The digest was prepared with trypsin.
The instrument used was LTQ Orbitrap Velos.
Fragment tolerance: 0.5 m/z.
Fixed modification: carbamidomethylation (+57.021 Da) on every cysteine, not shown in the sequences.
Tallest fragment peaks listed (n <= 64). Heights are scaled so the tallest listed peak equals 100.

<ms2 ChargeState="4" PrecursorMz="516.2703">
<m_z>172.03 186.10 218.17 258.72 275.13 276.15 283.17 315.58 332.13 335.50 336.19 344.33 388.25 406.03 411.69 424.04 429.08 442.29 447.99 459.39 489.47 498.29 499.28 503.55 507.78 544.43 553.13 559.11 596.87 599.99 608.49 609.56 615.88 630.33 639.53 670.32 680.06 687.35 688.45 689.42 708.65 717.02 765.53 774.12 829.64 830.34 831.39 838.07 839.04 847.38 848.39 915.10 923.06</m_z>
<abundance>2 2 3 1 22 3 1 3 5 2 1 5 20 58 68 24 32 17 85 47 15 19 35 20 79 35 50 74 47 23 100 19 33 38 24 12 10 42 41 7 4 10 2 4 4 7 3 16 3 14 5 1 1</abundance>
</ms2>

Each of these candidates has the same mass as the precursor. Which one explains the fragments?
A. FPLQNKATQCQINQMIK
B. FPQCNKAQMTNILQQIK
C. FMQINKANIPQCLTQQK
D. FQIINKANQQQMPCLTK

Candidate B. Matched b and y fragment ions: 1 for A, 13 for B, 3 for C and 4 for D.

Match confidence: high
Peak annotations: 388.25 y3; 424.04 b7²⁺; 498.29 y4-H2O; 544.43 b9-H2O²⁺ or y9²⁺; 553.13 b9²⁺; 599.99 y10-H2O²⁺; 774.12 b13²⁺; 838.07 b14²⁺